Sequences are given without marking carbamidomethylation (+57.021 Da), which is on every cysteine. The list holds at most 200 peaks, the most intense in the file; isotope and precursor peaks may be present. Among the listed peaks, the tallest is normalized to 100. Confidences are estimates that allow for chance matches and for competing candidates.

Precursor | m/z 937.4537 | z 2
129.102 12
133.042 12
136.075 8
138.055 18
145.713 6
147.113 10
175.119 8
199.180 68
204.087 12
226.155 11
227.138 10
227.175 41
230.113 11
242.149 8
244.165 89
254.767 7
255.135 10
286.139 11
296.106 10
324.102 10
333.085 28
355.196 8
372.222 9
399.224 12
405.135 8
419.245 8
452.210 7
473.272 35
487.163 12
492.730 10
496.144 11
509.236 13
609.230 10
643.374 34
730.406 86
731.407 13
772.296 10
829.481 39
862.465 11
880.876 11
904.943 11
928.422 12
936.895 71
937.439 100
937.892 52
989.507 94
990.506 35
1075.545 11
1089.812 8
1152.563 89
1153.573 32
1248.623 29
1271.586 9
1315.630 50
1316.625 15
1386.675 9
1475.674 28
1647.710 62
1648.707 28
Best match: ILGDCYYCVSGLTQPK
Certainty: 90%
Close rivals: none in contention
Calculated mass: 1872.8750 Da
Bonds covered: 12 of 15
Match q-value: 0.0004
Taxon: Mus musculus
Precursor neutral mass: 1872.893 Da
Order not shown by the fragments: G3-D4, G11-L12
Matched peaks:
* 129.102 = y1-18
* 133.042 = imm. C(cam)
* 136.075 = imm. Y
* 147.113 = y1
* 199.180 = a2
* 226.155 = y2-18
* 227.138 = y2-17
* 227.175 = b2
* 230.113 = int(TQ)
* 244.165 = y2
* 286.139 = int(LGD)
* 296.106 = int(CY-28)
* 324.102 = int(CY)
* 333.085 = int(GDC)
* 355.196 = y3-17
* 372.222 = y3
* 399.224 = b4
* 473.272 = y4
* 487.163 = int(CYY)
* 643.374 = y6
* 730.406 = y7
* 731.407 = y7 iso1
* 829.481 = y8
* 937.439 = parent^2+
* 989.507 = y9
* 990.506 = y9 iso1
* 1152.563 = y10
* 1153.573 = y10 iso1
* 1315.630 = y11
* 1316.625 = y11 iso1
* 1475.674 = y12
* 1647.710 = y14
* 1648.707 = y14 iso1

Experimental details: The sample derives from Mus musculus. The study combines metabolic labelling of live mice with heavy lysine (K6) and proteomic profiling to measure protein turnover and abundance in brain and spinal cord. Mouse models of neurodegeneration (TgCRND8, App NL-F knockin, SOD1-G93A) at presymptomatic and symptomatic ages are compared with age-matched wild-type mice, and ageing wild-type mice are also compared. Recorded for this sample: medium: heavy lysine (13C6-lysine) diet. The digestion used trypsin. These are HCD spectra acquired on Q Exactive.